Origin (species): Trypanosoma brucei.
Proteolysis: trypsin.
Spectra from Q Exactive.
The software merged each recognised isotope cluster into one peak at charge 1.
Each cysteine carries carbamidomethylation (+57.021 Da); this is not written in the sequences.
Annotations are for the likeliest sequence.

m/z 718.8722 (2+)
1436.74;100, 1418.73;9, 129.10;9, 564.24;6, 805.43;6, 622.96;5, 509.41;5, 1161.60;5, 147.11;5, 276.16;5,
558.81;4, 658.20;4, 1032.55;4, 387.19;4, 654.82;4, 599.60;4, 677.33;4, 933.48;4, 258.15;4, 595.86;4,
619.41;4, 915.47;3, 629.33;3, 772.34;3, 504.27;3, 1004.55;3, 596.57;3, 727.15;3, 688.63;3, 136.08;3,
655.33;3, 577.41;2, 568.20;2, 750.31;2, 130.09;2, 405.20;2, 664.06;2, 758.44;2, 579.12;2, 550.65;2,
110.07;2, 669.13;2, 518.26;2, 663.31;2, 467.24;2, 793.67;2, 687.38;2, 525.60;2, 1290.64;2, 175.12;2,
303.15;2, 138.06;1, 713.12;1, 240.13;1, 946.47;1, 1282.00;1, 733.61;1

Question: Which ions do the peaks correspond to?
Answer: [(147.11, "y1+ +K"), (276.16, "y2+ +E"), (405.20, "y3+ +E"), (504.27, "y4+ +V"), (564.24, "b4+"), (677.33, "b5+ +L"), (805.43, "b6+ +K"), (933.48, "b7+ +Q"), (467.24, "b7++"), (1032.55, "b8+ +V"), (1161.60, "b9+ +E"), (1290.64, "b10+ +E"), (129.10, "y1-H2O+"), (130.09, "y1-NH3+"), (258.15, "y2-H2O+"), (387.19, "y3-H2O+"), (303.15, "b2-NH3+"), (915.47, "b7-H2O+"), (1004.55, "a8+"), (1436.74, "precursor+"), (136.08, "Imm-Y")]

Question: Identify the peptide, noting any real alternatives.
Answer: YREDLKQVEEK (confidence 99%)

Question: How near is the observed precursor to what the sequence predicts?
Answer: The theoretical value, m/z 718.8726, yields a relative error of -0.6 ppm.